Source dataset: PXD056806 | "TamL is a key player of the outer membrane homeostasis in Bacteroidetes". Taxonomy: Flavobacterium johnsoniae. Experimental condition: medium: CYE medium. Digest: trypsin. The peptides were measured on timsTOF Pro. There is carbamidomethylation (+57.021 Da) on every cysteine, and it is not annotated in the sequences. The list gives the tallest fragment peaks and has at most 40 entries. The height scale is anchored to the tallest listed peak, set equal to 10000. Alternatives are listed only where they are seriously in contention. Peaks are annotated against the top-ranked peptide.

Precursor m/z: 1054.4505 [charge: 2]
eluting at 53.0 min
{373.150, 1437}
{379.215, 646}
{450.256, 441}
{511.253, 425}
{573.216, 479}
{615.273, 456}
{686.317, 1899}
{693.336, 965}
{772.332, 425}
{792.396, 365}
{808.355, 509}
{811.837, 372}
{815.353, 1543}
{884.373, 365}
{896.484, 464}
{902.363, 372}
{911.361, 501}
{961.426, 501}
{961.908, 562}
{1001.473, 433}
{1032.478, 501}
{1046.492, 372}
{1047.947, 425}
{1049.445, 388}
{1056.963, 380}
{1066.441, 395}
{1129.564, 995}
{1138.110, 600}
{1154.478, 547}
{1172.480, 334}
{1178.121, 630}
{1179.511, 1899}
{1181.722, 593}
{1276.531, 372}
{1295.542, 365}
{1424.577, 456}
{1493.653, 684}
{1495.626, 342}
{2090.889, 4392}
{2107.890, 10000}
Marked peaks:
mz,ion
379.215,y3
693.336,y6
808.355,y7
1179.511,y10
1493.653,y13
811.837,y14^2+
961.426,y16^2+
373.150,b3
615.273,b5
686.317,b6
815.353,b7
1276.531,y11-17
1154.478,b10-17
Top hit: GEWLEAENNQEDENAGFR (confidence 0.99)
Precursor error: -0.7 ppm; Backbone bonds with an ion: 10 of 17; Species: Flavobacterium johnsoniae; Observed mass: 2106.886 Da